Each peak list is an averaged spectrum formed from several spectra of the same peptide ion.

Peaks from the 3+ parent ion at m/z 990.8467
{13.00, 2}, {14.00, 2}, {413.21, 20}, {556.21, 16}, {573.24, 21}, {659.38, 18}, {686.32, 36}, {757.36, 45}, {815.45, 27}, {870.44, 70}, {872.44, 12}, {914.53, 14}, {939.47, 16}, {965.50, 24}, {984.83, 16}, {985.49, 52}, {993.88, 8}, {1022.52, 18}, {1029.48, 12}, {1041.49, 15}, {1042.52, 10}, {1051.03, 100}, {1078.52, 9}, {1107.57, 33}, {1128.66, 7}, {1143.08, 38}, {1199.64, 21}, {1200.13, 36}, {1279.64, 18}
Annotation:
659.38  y(6)
815.45  y(8) +GV
914.53  y(9) +V
1128.66  y(11) +LT
965.50  y(18)(2+)
1022.52  y(19)(2+) +N
1051.03  y(20)(2+) +G
1107.57  y(21)(2+) +I
1143.08  y(22)(2+) +A
1199.64  y(23)(2+) +L
1279.64  y(24)(2+) +C[Carbamidomethyl]
413.21  b(4)
573.24  b(5) +C[Carbamidomethyl]
686.32  b(6) +L
757.36  b(7) +A
870.44  b(8) +I
1041.49  b(10) +GN
1078.52  b(20)(2+)
1042.52  y(20)-NH3(2+)
556.21  b(5)-NH3
984.83  p-H2O(3+)
1200.13  y(23)(2+) 13C
Likeliest peptide: VGQQC[Carbamidomethyl]LAIGNPFGFDHTLTVGVISGLNR 90%
PTMs: carbamidomethylation on C5 | Calculated mass: 2969.5182 Da | Matched intensity: 86%

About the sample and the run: Derived from Zea mays. MS/MS fragmentation: CID.